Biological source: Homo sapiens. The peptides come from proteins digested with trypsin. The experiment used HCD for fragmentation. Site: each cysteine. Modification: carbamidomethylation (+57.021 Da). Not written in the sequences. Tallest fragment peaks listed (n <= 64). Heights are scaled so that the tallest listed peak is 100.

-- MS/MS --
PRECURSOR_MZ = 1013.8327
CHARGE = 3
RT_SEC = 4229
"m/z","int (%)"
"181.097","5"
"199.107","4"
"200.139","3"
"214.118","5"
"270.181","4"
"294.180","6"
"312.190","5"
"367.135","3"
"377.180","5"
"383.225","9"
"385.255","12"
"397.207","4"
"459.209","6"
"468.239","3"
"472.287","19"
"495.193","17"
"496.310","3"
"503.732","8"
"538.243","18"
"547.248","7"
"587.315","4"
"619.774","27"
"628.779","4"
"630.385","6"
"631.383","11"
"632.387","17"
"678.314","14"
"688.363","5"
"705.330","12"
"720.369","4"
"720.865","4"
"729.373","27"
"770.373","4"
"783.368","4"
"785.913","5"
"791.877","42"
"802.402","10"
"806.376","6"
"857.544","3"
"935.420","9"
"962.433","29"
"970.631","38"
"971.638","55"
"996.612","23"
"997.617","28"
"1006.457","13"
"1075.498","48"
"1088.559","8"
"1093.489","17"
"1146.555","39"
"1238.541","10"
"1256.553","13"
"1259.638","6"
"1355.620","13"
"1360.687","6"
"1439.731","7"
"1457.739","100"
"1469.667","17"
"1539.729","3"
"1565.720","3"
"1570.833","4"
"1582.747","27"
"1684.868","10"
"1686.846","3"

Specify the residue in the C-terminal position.
Arginine [R].

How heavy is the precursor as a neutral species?
Multiplying (m/z − 1.00728) by 3 gives a neutral mass of 3038.476 Da.

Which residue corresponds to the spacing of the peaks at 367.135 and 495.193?
A difference of 128.058 is observed; it matches glutamine (Q), residue mass 128.059.

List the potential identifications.
(carb)-ADHQPLTEASYVNLPTIALCNTDSPLR
Match probability: 99%
Other contenders: none found

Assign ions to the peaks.
385.26 -> y3, 472.29 -> y4, 587.32 -> y5, 688.36 -> y6, 802.40 -> y7, 962.43 -> y8, 1146.56 -> y10, 1259.64 -> y11, 1360.69 -> y12, 1457.74 -> y13, 729.37 -> y13 2+, 1570.83 -> y14, 785.91 -> y14 2+, 1684.87 -> y15, 367.14 -> b3, 495.19 -> b4, 705.33 -> b6, 806.38 -> b7, 935.42 -> b8, 1006.46 -> b9, 503.73 -> b9 2+, 1093.49 -> b10, 547.25 -> b10 2+, 1256.55 -> b11, 628.78 -> b11 2+, 1355.62 -> b12, 678.31 -> b12 2+, 1469.67 -> b13, 1582.75 -> b14, 791.88 -> b14 2+, 1439.73 -> y13-H2O, 720.37 -> y13-H2O 2+, 720.87 -> y13-NH3 2+, 459.21 -> b8-H2O 2+, 538.24 -> b10-H2O 2+, 1238.54 -> b11-H2O, 619.77 -> b11-H2O 2+, 1565.72 -> b14-NH3, 783.37 -> b14-NH3 2+, 181.10 -> internal PT-H2O, 199.11 -> internal PT, 214.12 -> internal VN, 294.18 -> internal PLT-H2O, 312.19 -> internal PLT, 377.18 -> internal YVN, 383.23 -> internal PTIA, 496.31 -> internal PTIAL

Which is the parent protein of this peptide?
Small ribosomal subunit protein uS2B (RPSA2, A0A8I5KQE6), residues 129 to 155; number of other genes with the same peptide: 1.

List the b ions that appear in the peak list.
b3, b4, b6, b7, b8, b9, b10, b11, b12, b13 and b14.

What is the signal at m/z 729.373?
The signal at m/z 729.373 corresponds to y13 2+, namely the last 13 residues (PTIALCNTDSPLR), charge 2+.